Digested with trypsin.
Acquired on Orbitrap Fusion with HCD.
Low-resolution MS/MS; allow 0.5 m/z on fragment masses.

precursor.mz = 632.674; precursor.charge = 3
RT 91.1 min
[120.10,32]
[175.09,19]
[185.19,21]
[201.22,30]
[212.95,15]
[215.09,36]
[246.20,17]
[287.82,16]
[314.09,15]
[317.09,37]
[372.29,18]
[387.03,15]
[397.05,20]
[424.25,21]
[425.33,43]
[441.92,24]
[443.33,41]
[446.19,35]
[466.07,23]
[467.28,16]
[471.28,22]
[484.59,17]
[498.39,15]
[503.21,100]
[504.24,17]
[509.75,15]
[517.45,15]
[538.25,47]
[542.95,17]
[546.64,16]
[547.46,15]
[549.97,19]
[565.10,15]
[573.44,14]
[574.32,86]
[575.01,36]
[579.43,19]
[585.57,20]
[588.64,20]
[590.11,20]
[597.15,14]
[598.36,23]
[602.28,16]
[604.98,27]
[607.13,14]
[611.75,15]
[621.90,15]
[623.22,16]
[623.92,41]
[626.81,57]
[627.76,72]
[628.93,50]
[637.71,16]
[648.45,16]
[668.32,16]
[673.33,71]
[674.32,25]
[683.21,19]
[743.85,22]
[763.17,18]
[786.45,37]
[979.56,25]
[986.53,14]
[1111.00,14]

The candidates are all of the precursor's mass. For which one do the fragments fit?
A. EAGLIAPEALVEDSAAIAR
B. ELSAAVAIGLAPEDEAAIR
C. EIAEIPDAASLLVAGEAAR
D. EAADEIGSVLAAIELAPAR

C, namely EIAEIPDAASLLVAGEAAR.

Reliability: 99%
Assignments:
175.09: y1
246.20: y2
317.09: y3
446.19: y4
503.21: y5
574.32: y6
287.82: y6++
673.33: y7
786.45: y8
986.53: y10
565.10: y12++
314.09: b3
443.33: b4
538.25: b5-H2O
215.09: a2
626.81: prec-H2O+++
504.24: y5 13C
674.32: y7 13C